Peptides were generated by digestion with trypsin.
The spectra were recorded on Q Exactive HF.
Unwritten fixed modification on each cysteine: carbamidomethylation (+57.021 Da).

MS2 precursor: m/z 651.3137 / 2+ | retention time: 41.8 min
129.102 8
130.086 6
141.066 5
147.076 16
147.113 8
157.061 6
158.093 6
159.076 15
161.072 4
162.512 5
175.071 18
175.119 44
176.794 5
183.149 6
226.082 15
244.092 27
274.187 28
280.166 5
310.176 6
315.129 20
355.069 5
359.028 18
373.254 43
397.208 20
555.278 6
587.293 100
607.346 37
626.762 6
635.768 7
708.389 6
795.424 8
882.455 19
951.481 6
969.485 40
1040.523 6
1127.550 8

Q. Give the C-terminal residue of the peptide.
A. Lysine, written K.

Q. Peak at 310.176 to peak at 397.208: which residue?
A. Between the peaks lies a gap of 87.032, matching serine (S), for which the residue mass is 87.032.

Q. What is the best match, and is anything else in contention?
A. SSSASSSTPISYK (confidence 0.99)

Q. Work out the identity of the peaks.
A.
ion	m/z
y1	147.113
y2	310.176
y3	397.208
y5	607.346
y6	708.389
y7	795.424
y8	882.455
y9	969.485
y10	1040.523
y11	1127.550
b2	175.071
y1-18	129.102
y1-17	130.086
y9-18	951.481
y11-18^2+	555.278
b2-18	157.061
b3-18	244.092
b4-18	315.129
a2	147.076
int SA-18	141.066
int SA	159.076

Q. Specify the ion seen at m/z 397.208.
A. That peak, m/z 397.208, is y3: the last 3 residues (SYK), charge 1+.

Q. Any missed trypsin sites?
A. No missed cleavages.

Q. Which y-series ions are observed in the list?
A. y1, y2, y3, y5, y6, y7, y8, y9, y10 and y11.